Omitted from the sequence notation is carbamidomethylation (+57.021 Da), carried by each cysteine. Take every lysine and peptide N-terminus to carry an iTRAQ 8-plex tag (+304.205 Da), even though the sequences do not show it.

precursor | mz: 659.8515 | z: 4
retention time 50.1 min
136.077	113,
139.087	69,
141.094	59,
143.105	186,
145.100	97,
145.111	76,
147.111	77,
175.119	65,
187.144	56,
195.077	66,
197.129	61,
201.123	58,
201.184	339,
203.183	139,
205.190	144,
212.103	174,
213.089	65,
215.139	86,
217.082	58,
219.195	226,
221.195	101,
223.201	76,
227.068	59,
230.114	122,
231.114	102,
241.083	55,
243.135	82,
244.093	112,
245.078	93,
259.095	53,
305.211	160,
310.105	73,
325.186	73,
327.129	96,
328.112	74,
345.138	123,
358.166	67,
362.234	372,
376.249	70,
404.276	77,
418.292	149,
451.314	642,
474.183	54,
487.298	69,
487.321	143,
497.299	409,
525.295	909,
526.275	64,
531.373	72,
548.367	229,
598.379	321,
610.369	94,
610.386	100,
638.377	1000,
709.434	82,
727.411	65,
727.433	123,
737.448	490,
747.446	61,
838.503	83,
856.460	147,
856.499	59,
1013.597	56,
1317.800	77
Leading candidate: GYLVTQDELDQTLEEFK (confidence 0.99)
Modifications: only the fixed ones; Monoisotopic mass: 2635.3842 Da; Error: -2.8 ppm; Share of listed intensity explained: 62%; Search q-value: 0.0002; Protein: DNA-directed RNA polymerase II subunit E (POLR2E, A0ABI8A7J3); Protein positions: 25-41; Protein's organism: Felis catus; Neutral mass: 2635.377 Da; Order not fixed by the main ion series: Q6-L13
Peak labels: 136.077 Imm-Y, 187.144 int(TL-CO), 197.129 int(TL-H2O), 201.123 int(VT), 212.103 int(TQ-H2O), 215.139 int(TL), 217.082 int(DE-CO), 230.114 int(TQ), 243.135 int(EL), 244.093 int(QD), 245.078 int(DE), 305.211 tag ion, 327.129 int(TQD-H2O), 345.138 int(TQD), 362.234 b1, 451.314 y1, 474.183 int(TQDE), 497.299 a2, 525.295 b2, 598.379 y2, 610.386 a3, 638.377 b3, 727.433 y3, 737.448 b4, 838.503 b5, 856.460 y4

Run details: Taxonomy: Felis catus. Conditions of this sample: time: 7 days post-infection. Digestion was done with trypsin. For these measurements the instrument was TripleTOF 5600.